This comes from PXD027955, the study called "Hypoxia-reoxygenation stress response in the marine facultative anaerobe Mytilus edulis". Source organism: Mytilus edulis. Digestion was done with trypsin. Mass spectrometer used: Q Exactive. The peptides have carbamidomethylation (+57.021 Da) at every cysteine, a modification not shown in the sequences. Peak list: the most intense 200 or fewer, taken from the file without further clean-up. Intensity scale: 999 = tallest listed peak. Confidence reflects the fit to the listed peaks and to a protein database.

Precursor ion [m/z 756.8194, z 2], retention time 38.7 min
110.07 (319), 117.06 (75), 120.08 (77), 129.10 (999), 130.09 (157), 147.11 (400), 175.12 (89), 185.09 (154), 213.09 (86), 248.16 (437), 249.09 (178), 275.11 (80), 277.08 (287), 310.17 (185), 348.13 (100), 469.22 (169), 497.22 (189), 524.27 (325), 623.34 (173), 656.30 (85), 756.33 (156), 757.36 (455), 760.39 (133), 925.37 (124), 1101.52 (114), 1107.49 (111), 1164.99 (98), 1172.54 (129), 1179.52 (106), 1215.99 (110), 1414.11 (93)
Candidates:
1. M[Oxidation]EAEM[Oxidation]EHVFETK [99%]
Theoretical neutral mass: 1511.6272 Da | Error: -2.0 ppm | Backbone bonds with an ion: 7 of 11 | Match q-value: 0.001 | Species: Mytilus edulis | Measured neutral mass: 1511.624 Da | Residues whose order the peaks leave open: M1-E2, E4-E6, F9-E10
Assignments: 110.07 [imm. H], 120.08 [imm. F], 129.10 [y1-18], 130.09 [y1-17], 147.11 [y1], 213.09 [b2-64], 248.16 [y2], 249.09 [a2], 277.08 [b2], 348.13 [b3], 524.27 [y4], 623.34 [y5], 760.39 [y6], 1172.54 [y10-64]